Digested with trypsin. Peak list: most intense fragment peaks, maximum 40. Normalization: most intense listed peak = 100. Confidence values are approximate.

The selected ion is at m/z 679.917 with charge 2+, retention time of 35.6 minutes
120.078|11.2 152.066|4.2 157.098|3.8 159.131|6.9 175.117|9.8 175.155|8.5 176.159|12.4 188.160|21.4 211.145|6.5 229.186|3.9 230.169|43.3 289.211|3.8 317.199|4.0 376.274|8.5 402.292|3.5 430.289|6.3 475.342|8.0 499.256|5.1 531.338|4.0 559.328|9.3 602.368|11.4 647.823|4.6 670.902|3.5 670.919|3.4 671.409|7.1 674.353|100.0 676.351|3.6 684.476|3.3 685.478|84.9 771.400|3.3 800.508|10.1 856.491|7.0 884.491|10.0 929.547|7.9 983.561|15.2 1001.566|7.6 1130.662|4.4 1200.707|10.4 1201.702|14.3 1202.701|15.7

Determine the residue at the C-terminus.
Lysine [K].

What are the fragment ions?
376.274 = y1 | 475.342 = y2 | 685.478 = y4 | 800.508 = y5 | 929.547 = y6 | 317.199 = b1 | 430.289 = b2 | 559.328 = b3 | 674.353 = b4 | 771.400 = b5 | 884.491 = b6 | 983.561 = b7 | 289.211 = a1 | 402.292 = a2 | 531.338 = a3 | 856.491 = a6 | 670.919 = precursor-H2O²⁺ | 671.409 = precursor-NH3²⁺ | 211.145 = int(PI) | 230.169 = whole tag

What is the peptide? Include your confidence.
(tmt)-SLEDPIVK(tmt)
Assignment confidence: 0.99

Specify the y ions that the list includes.
y1, y2, y4, y5 and y6.